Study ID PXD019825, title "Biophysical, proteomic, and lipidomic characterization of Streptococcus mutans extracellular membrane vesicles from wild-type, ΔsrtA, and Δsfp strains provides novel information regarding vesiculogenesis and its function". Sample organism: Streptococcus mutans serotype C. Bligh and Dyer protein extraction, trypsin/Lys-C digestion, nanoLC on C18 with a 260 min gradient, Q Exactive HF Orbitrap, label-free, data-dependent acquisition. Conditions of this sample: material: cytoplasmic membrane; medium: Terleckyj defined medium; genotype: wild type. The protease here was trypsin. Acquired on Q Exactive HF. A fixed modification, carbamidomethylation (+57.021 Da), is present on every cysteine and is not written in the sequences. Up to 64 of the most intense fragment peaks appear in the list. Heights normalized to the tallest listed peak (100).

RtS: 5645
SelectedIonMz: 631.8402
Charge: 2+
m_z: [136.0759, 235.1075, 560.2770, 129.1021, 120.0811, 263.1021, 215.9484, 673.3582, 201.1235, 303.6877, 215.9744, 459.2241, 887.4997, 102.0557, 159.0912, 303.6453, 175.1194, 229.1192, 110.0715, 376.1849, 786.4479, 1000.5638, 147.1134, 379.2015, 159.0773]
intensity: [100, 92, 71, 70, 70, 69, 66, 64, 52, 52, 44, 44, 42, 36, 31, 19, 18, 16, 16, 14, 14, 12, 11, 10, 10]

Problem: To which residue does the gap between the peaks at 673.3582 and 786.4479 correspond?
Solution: gap=113.0897; residue=leucine or isoleucine (L/I); residue mass=113.0841

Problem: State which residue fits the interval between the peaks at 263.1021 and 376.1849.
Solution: The distance between the peaks is 113.0828, which fits the residue mass of leucine or isoleucine (L/I), 113.0841.

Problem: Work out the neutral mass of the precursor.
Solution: Neutral mass = 2 × (m/z − 1.00728) = 1261.666 Da.

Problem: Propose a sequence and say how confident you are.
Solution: DFLTILGGNGAGK
Confidence: confident, 99%

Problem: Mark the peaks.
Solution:
- y1, 147.11
- y7, 560.28
- y8, 673.36
- y9, 786.45
- y10, 887.50
- y11, 1000.56
- b2, 263.10
- b3, 376.18
- y1-H2O, 129.10
- b4-H2O, 459.22
- a2, 235.11
- imm(F), 120.08